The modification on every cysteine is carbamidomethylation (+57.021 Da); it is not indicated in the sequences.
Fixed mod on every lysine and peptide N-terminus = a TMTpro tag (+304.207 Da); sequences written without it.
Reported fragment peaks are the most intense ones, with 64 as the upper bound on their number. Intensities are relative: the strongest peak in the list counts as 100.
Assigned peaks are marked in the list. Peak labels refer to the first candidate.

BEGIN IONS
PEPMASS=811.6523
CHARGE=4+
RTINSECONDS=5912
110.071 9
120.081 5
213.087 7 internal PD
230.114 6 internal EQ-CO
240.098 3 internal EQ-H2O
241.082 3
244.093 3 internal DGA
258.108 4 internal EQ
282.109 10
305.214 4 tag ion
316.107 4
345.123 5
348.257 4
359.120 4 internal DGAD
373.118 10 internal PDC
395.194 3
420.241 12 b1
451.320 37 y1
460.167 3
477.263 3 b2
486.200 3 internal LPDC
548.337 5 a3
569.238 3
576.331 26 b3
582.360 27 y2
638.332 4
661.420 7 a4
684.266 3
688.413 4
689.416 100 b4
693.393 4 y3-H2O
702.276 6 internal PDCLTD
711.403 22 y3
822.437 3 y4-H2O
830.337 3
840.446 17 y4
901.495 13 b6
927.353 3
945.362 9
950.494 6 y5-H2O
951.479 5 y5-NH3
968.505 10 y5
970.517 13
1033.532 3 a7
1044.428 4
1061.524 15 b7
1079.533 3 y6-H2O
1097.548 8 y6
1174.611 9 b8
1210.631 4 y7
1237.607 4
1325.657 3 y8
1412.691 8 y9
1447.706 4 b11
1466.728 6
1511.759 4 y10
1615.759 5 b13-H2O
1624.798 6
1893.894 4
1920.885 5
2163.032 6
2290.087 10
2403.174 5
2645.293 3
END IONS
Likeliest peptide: N[+0.9840]GVLPDCLTDGADVVSDLEQEEMK
ID confidence: 99%
PTMs: deamidation on N1
Share of listed intensity explained: 75%
Backbone bonds with an ion: 18 of 23
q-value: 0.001
From protein: Cilia- and flagella-associated protein 36 (Cfap36, Q4V8E4)
Residues: 132-155
Species: Rattus norvegicus
Residues whose order the peaks leave open: P5-D6, T9-G11, A12-V14

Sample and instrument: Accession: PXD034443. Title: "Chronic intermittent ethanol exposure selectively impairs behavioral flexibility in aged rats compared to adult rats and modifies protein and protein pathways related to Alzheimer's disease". The sample comes from Rattus norvegicus. The sample: material: hippocampus; time: aged (70 weeks old at start); tmt mix: ethanol gavage and water gavage rats; fraction: 10. Proteins were digested with trypsin. Note that the instrument was Q Exactive HF.